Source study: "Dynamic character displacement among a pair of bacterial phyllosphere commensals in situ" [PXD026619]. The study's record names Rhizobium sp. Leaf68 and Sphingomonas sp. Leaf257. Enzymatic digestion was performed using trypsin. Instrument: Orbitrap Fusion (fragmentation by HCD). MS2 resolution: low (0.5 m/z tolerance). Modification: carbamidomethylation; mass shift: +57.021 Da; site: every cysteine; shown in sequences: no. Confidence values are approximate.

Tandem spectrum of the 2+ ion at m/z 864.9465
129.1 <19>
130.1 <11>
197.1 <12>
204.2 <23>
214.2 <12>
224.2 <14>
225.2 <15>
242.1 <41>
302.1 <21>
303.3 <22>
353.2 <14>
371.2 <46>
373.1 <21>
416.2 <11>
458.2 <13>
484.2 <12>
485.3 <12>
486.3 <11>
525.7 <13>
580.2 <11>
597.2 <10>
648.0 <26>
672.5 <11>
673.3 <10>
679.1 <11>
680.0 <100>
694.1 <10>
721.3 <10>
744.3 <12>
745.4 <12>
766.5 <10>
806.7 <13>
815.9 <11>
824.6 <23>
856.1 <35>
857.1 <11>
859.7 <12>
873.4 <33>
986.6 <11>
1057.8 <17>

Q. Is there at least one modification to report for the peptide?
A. Yes: oxidation on M6.

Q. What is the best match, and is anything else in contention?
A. QLEPGM(+15.99)AIEAQEIVGK - 98%

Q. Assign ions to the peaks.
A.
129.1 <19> y1-H2O+
130.1 <11> ?
197.1 <12> ?
204.2 <23> y2+
214.2 <12> a2+
224.2 <14> b2-H2O+
225.2 <15> b2-NH3+
242.1 <41> b2+
302.1 <21> ?
303.3 <22> y3+
353.2 <14> b3-H2O+
371.2 <46> b3+
373.1 <21> ?
416.2 <11> y4+
458.2 <13> ?
484.2 <12> ?
485.3 <12> ?
486.3 <11> ?
525.7 <13> ?
580.2 <11> ?
597.2 <10> ?
648.0 <26> ?
672.5 <11> b6+
673.3 <10> ?
679.1 <11> ?
680.0 <100> y13++
694.1 <10> ?
721.3 <10> ?
744.3 <12> y7+
745.4 <12> ?
766.5 <10> ?
806.7 <13> ?
815.9 <11> ?
824.6 <23> ?
856.1 <35> p-H2O++
857.1 <11> ?
859.7 <12> ?
873.4 <33> y8+
986.6 <11> y9+
1057.8 <17> y10+

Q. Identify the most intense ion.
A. At m/z 680.0: y13++, corresponding to the last 13 residues (PGMAIEAQEIVGK), charge 2+.

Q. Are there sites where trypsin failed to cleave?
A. There are none.

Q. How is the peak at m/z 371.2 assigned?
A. m/z 371.2 = b3+; the first 3 residues (QLE), charge 1+.